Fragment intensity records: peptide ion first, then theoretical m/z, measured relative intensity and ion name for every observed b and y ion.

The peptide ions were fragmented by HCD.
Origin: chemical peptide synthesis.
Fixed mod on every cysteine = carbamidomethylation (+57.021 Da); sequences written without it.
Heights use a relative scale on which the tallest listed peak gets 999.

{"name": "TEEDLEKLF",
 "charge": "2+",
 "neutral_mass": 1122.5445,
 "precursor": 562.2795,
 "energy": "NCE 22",
 "ms2": [[166.086, 507, "y1"], [231.098, 790, "b2"], [279.170, 147, "y2"], [360.140, 131, "b3"], [407.265, 150, "y3"], [423.198, 28, "b7^2+"], [447.234, 37, "y7^2+"], [475.167, 95, "b4"], [479.740, 151, "b8^2+"], [511.756, 41, "y8^2+"], [536.308, 177, "y4"], [588.251, 75, "b5"], [649.392, 101, "y5"], [717.294, 113, "b6"], [764.419, 228, "y6"], [845.389, 195, "b7"], [893.461, 999, "y7"], [958.473, 508, "b8"], [1022.504, 37, "y8"]]}

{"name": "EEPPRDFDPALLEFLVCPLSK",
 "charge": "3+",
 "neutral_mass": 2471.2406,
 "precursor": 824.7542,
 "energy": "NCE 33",
 "ms2": [[147.113, 66, "y1"], [234.145, 233, "y2"], [259.092, 125, "b2"], [347.229, 45, "y3"], [356.145, 16, "b3"], [408.736, 17, "y7^2+"], [444.282, 999, "y4"], [482.270, 16, "y8^2+"], [493.714, 19, "b8^2+"], [542.241, 125, "b9^2+"], [577.759, 371, "b10^2+"], [604.312, 754, "y5"], [634.301, 473, "b11^2+"], [690.843, 236, "b12^2+"], [703.381, 782, "y6"], [755.365, 219, "b13^2+"], [816.465, 455, "y7"], [828.899, 74, "b14^2+"], [871.394, 18, "b7"], [885.441, 17, "b15^2+"], [963.533, 637, "y8"], [986.421, 421, "b8"], [1092.576, 401, "y9"], [1107.585, 43, "y19^2+"], [1154.511, 430, "b10"], [1205.660, 161, "y10"], [1267.595, 331, "b11"], [1318.744, 19, "y11"], [1380.679, 75, "b12"], [1509.722, 55, "b13"]]}

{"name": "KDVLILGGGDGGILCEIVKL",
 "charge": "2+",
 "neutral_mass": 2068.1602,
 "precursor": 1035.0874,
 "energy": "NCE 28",
 "ms2": [[244.129, 222, "b2"], [260.197, 573, "y2"], [343.198, 237, "b3"], [359.265, 216, "y3"], [456.282, 488, "b4"], [472.349, 113, "y4"], [513.285, 17, "b11^2+"], [541.796, 20, "b12^2+"], [569.366, 999, "b5"], [598.338, 47, "b13^2+"], [601.392, 78, "y5"], [654.880, 43, "b14^2+"], [682.450, 770, "b6"], [734.895, 39, "b15^2+"], [739.471, 195, "b7"], [750.908, 24, "y15^2+"], [761.423, 173, "y6"], [796.493, 104, "b8"], [799.416, 270, "b16^2+"], [853.514, 57, "b9"], [855.958, 97, "b17^2+"], [874.507, 142, "y7"], [905.493, 51, "b18^2+"], [968.541, 176, "b10"], [969.540, 80, "b19^2+"], [971.040, 14, "y19^2+"], [987.591, 19, "y8"], [1025.563, 34, "b11"], [1044.612, 29, "y9"], [1082.584, 54, "b12"], [1101.634, 196, "y10"], [1195.668, 164, "b13"], [1216.661, 35, "y11"], [1273.682, 87, "y12"], [1308.752, 118, "b14"], [1330.703, 155, "y13"], [1387.725, 447, "y14"], [1468.783, 18, "b15"], [1500.809, 192, "y15"], [1613.893, 18, "y16"]]}

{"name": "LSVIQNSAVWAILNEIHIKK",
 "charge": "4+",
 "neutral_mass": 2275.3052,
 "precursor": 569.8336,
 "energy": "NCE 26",
 "ms2": [[147.113, 63, "y1"], [201.123, 120, "b2"], [275.208, 24, "y2"], [300.192, 19, "b3"], [413.276, 52, "b4"], [441.264, 66, "y7^2+"], [455.606, 148, "y11^3+"], [488.629, 58, "y12^3+"], [497.806, 150, "y8^2+"], [525.351, 23, "y4"], [541.319, 80, "y14^3+"], [541.334, 80, "b5"], [554.348, 306, "y9^2+"], [589.866, 546, "y10^2+"], [655.377, 56, "b6"], [659.714, 51, "y17^3+"], [682.906, 999, "y11^2+"], [732.440, 459, "y12^2+"], [742.409, 57, "b7"], [767.959, 265, "y13^2+"], [811.475, 60, "y14^2+"], [813.446, 142, "b8"], [868.496, 73, "y15^2+"], [881.520, 52, "y7"], [912.515, 75, "b9"], [932.526, 55, "y16^2+"], [994.604, 58, "y8"], [1107.688, 23, "y9"]]}

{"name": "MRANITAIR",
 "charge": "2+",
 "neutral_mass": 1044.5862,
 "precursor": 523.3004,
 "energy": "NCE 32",
 "ms2": [[175.119, 893, "y1"], [288.149, 163, "b2"], [288.203, 48, "y2"], [344.184, 48, "b6^2+"], [359.186, 31, "b3"], [359.240, 74, "y3"], [379.703, 34, "b7^2+"], [457.780, 97, "y8^2+"], [460.288, 232, "y4"], [473.229, 68, "b4"], [573.372, 153, "y5"], [586.313, 104, "b5"], [687.415, 261, "y6"], [758.452, 999, "y7"], [871.482, 369, "b8"]]}

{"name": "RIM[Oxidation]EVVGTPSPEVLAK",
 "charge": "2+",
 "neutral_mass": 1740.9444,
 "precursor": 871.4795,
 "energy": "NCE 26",
 "ms2": [[147.113, 501, "y1"], [218.150, 703, "y2"], [331.234, 716, "y3"], [430.302, 373, "y4"], [546.270, 102, "b4"], [645.339, 132, "b5"], [656.398, 444, "y6"], [656.832, 448, "b12^2+"], [706.366, 777, "b13^2+"], [744.407, 488, "b6"], [762.908, 426, "b14^2+"], [798.427, 517, "b15^2+"], [840.483, 614, "y8"], [902.476, 999, "b8"], [1086.561, 942, "b10"], [1312.657, 213, "b12"], [1411.725, 334, "b13"], [1524.809, 368, "b14"]]}

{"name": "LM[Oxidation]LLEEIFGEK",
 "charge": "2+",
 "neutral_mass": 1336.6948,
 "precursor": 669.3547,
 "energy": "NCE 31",
 "ms2": [[147.113, 58, "y1"], [261.127, 777, "b2"], [276.155, 29, "y2"], [333.177, 141, "y3"], [374.211, 417, "b3"], [480.245, 208, "y4"], [487.295, 33, "b4"], [539.295, 20, "y9^2+"], [593.329, 77, "y5"], [612.813, 155, "y10^2+"], [722.372, 135, "y6"], [851.415, 514, "y7"], [858.464, 271, "b7"], [964.499, 603, "y8"], [1077.583, 999, "y9"], [1224.618, 132, "y10"]]}

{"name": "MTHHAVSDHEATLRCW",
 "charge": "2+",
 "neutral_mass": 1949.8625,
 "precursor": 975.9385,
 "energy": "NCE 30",
 "ms2": [[370.154, 527, "b3"], [507.213, 429, "b4"], [521.229, 190, "y3"], [578.250, 665, "b5"], [677.319, 409, "b6"], [791.365, 983, "y13^2+"], [793.878, 207, "b14^2+"], [806.398, 200, "y6"], [859.894, 868, "y14^2+"], [879.378, 341, "b8"], [935.440, 178, "y7"], [1072.499, 684, "y8"], [1187.526, 213, "y9"], [1274.558, 780, "y10"], [1373.627, 644, "y11"], [1444.664, 999, "y12"], [1581.723, 209, "y13"]]}

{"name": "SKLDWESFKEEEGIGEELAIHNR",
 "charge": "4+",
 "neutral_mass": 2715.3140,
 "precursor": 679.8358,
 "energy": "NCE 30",
 "ms2": [[175.119, 119, "y1"], [213.614, 203, "y3^2+"], [216.134, 622, "b2"], [270.156, 172, "y4^2+"], [289.162, 242, "y2"], [305.675, 230, "y5^2+"], [329.218, 192, "b3"], [362.217, 240, "y6^2+"], [426.221, 860, "y3"], [426.738, 130, "y7^2+"], [444.245, 193, "b4"], [491.259, 69, "y8^2+"], [519.770, 343, "y9^2+"], [539.305, 706, "y4"], [561.285, 22, "b9^2+"], [575.292, 83, "y15^3+"], [576.312, 95, "y10^2+"], [604.823, 184, "y11^2+"], [610.342, 999, "y5"], [624.315, 32, "y16^3+"], [625.806, 42, "b10^2+"], [630.325, 89, "b5"], [653.325, 100, "y17^3+"], [665.306, 21, "b17^3+"], [669.344, 118, "y12^2+"], [690.328, 79, "b11^2+"], [696.340, 76, "y18^3+"], [723.426, 360, "y6"], [733.865, 95, "y13^2+"], [754.849, 48, "b12^2+"], [758.366, 172, "y19^3+"], [759.367, 151, "b6"], [783.360, 151, "b13^2+"], [796.708, 204, "y20^3+"], [798.387, 178, "y14^2+"], [810.060, 19, "b21^3+"], [834.403, 443, "y21^3+"], [839.902, 127, "b14^2+"], [846.399, 80, "b7"], [852.469, 186, "y7"], [862.434, 113, "y15^2+"], [868.412, 120, "b15^2+"], [932.934, 132, "b16^2+"], [935.968, 28, "y16^2+"], [979.484, 88, "y17^2+"], [981.511, 65, "y8"], [993.468, 79, "b8"], [997.455, 266, "b17^2+"], [1038.533, 238, "y9"], [1044.006, 33, "y18^2+"], [1053.997, 44, "b18^2+"], [1089.516, 57, "b19^2+"], [1121.563, 28, "b9"], [1208.638, 17, "y11"]]}

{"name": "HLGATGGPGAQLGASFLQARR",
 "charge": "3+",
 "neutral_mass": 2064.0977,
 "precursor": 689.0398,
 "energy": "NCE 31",
 "ms2": [[175.119, 91, "y1"], [251.150, 534, "b2"], [308.172, 39, "b3"], [379.209, 50, "b4"], [410.209, 11, "b10^2+"], [439.254, 9, "y7^2+"], [474.238, 10, "b11^2+"], [480.257, 15, "b5"], [537.278, 17, "b6"], [559.291, 8, "b13^2+"], [594.299, 22, "b7"], [623.854, 13, "y11^2+"], [736.410, 49, "y14^2+"], [748.374, 17, "b9"], [764.921, 41, "y15^2+"], [793.432, 125, "y16^2+"], [843.955, 141, "y17^2+"], [879.474, 80, "y18^2+"], [907.985, 999, "y19^2+"], [947.469, 28, "b11"], [964.527, 291, "y20^2+"]]}

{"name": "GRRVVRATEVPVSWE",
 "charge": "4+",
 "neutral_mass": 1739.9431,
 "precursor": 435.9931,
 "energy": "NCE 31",
 "ms2": [[148.060, 479, "y1"], [334.140, 83, "y2"], [342.537, 178, "b9^3+"], [362.738, 6, "b6^2+"], [370.231, 6, "b3"], [375.560, 355, "b10^3+"], [398.257, 6, "b7^2+"], [407.911, 999, "b11^3+"], [421.172, 7, "y3"], [440.933, 226, "b12^3+"], [448.780, 7, "b8^2+"], [469.944, 195, "b13^3+"], [513.302, 253, "b9^2+"], [531.971, 15, "b14^3+"], [562.836, 825, "b10^2+"], [611.362, 54, "b11^2+"], [660.897, 302, "b12^2+"], [704.413, 56, "b13^2+"]]}

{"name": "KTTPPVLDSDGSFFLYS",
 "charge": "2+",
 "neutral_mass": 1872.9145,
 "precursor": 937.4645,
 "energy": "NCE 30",
 "ms2": [[106.050, 40, "y1"], [230.150, 115, "b2"], [269.113, 999, "y2"], [331.198, 339, "b3"], [382.197, 91, "y3"], [529.266, 74, "y4"], [599.801, 142, "b12^2+"], [624.372, 282, "b6"], [673.335, 387, "b13^2+"], [676.334, 132, "y5"], [737.456, 190, "b7"], [746.870, 518, "b14^2+"], [803.412, 411, "b15^2+"], [852.483, 213, "b8"], [1054.542, 89, "b10"], [1198.595, 266, "b12"], [1345.663, 444, "b13"], [1492.732, 212, "b14"], [1605.816, 71, "b15"]]}